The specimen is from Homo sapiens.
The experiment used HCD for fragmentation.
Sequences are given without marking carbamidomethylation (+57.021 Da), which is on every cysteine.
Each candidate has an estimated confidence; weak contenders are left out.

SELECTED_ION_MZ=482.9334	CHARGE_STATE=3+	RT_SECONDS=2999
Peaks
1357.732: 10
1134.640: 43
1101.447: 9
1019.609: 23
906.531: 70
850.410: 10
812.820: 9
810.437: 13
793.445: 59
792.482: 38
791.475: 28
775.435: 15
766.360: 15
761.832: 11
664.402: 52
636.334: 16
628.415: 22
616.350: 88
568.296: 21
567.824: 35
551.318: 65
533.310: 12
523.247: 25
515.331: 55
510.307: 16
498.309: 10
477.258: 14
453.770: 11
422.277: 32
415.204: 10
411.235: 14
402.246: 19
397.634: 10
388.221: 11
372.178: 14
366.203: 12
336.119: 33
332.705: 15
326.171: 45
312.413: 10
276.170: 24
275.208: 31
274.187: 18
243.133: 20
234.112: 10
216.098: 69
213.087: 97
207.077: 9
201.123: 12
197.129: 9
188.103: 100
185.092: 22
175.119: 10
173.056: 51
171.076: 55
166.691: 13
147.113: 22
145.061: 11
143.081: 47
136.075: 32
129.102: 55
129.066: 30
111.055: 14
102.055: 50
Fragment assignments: {"188.103": "a2+", "213.087": "int PD", "616.350": "y10++", "906.531": "y7+", "216.098": "b2+", "551.318": "y4+", "793.445": "y6+", "129.102": "y1-H2O+", "664.402": "y5+", "102.055": "E immonium", "326.171": "int PDI", "1134.640": "y9+", "567.824": "y9++", "422.277": "y3+", "275.208": "y2+", "523.247": "b5-H2O+", "276.170": "int FK", "1019.609": "y8+", "147.113": "y1+", "185.092": "int PD-CO", "568.296": "int PDILE", "243.133": "int LE", "636.334": "b6-H2O+", "510.307": "y8++", "332.705": "y5++", "775.435": "y6-H2O+", "766.360": "b7-NH3+", "477.258": "prec-NH3+++", "372.178": "int EIE", "411.235": "y10+++", "533.310": "y4-H2O+", "388.221": "y6-H2O++", "453.770": "y7++"}
Peptide: NTPDILEIEFKK (0.99)
PTMs: none
Molecular formula: C66H107N15O21
Calculated mass: 1445.7766 Da
Precursor error: +1.2 ppm
Protein match: Argininosuccinate synthase (ASS1, P00966)
Position in protein: 218-229
Taxon: Homo sapiens
Neutral mass: 1445.778 Da
Order taken from the database: N1-T2